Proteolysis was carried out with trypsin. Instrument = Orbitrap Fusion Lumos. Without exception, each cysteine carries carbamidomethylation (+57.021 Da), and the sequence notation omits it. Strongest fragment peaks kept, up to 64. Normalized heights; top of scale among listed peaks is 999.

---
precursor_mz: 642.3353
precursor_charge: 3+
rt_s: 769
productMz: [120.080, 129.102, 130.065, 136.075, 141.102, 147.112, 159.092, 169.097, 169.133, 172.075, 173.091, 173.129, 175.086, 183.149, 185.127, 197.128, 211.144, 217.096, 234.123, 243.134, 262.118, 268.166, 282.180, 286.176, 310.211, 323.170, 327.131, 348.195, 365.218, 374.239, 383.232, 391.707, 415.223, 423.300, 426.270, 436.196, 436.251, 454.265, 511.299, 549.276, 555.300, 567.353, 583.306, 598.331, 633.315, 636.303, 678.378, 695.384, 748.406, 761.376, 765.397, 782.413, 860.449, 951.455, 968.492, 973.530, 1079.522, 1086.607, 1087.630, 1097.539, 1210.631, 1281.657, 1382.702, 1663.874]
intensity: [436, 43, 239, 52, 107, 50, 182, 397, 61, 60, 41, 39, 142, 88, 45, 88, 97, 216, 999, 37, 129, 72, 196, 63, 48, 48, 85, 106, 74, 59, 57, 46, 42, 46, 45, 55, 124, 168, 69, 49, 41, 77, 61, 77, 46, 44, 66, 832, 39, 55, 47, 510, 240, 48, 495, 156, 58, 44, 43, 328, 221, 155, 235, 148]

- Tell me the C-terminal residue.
  Lysine [K].

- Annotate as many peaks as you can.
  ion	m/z
y1 +K	147.112
y3 +NL	374.239
y4 +H	511.299
y5 +S	598.331
y6 +P	695.384
y6²⁺	348.195
y7 +S	782.413
y7²⁺	391.707
y8 +W	968.492
y9 +E	1097.539
y9²⁺	549.276
y10 +L	1210.631
y11 +A	1281.657
y12 +T	1382.702
y13²⁺ +I	748.406
y15 +PA	1663.874
y15³⁺	555.300
b2 +NF	262.118
y1-H2O	129.102
y7-NH3	765.397
y8-NH3	951.455
y9-H2O	1079.522
a2	234.123
int. PA-CO	141.102
int. PA	169.097
int. TA	173.091
int. AI	185.127
int. LE	243.134
int. AIT-H2O	268.166
int. PAI	282.180
int. AIT	286.176
int. PSHN	436.196
int. PAITA	454.265
int. PAITAL	567.353
imm. F	120.080
imm. W	159.092

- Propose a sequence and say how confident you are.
  NFPAITALEWSPSHNLK [secure]